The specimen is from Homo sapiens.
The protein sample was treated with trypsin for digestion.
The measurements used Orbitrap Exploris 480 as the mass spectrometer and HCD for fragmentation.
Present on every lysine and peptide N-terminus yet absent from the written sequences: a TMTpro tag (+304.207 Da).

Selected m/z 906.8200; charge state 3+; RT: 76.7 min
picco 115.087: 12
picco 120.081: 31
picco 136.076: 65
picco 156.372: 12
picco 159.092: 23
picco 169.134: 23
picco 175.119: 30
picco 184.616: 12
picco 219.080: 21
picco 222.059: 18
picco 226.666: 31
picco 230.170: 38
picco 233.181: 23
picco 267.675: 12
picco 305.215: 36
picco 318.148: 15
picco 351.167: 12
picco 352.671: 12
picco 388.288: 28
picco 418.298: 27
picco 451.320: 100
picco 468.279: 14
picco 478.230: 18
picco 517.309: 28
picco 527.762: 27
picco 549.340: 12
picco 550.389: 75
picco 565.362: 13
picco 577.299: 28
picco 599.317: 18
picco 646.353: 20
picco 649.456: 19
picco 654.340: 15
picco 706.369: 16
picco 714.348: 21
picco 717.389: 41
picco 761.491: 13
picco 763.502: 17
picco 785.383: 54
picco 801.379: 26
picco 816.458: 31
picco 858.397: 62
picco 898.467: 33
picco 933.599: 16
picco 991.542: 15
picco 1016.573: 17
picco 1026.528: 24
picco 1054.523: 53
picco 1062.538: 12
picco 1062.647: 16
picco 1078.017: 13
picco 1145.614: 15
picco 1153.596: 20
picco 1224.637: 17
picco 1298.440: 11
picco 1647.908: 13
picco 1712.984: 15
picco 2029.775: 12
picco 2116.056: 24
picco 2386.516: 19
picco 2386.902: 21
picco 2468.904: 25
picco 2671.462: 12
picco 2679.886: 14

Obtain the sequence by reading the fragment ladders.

From precursor m/z 906.8200 and charge 3+, the neutral mass comes to 2717.438 Da.

y series, reading in from the C-terminus, initial value water plus a proton (19.018):
y1 451.320: +432.302 = K(+304.21)
y2 550.389: +99.069 = V
y3 649.456: +99.067 = V
y4 763.502: +114.046 = N
y6 933.599: +170.097 = a mass that would fit A + V, or G + L/I
y7 1062.647: +129.048 = E
From: last y ion; to: whole peptide (MH+); difference: 1655.80 = a stretch that the mass alone does not identify

Reading from the N-terminal end, the b series starts at a proton (1.007):
b1 468.279: +467.272 = Y with the terminal +304.21
b2 599.317: +131.038 = M
b3 714.348: +115.031 = a mass that would fit D
b4 801.379: +87.031 = S
b5 858.397: +57.018 = G
b7 1054.523: +196.126 = a mass that would fit P + V
b8 1153.596: +99.073 = V
b9 1224.637: +71.041 = A

The complement of y 1062.647 lies 432.17 from b 1224.637: a stretch that the mass alone does not identify

Partial sequence: YM{115.031}SG{196.126}VA{432.17}E{170.097}NVVK.

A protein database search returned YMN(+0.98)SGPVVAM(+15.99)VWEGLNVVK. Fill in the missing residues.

115.031 Da is N(+0.98), whose residues add up to 115.027.
196.126 Da is PV, whose residues add up to 196.121.
432.17 Da is M(+15.99)VW, whose residues add up to 432.183.
170.097 Da is GL, whose residues add up to 170.106.
The whole peptide comes to 2717.442 Da, against 2717.438 measured.

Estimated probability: 0.95
Interpreted peaks: imm. Y (136.076) | imm. W (159.092) | whole tag (305.215) | internal VAM(+15.99) (318.148) | y_1 (451.320) | b_1 (468.279) | y_2 (550.389) | b_2 (599.317) | y_3 (649.456) | b_3 (714.348) | y_4 (763.502) | b_4 (801.379) | b_5 (858.397) | y_6 (933.599) | a_7 (1026.528) | b_7 (1054.523) | y_7 (1062.647) | b_8 (1153.596) | b_9 (1224.637) | y_12-NH3 (1647.908)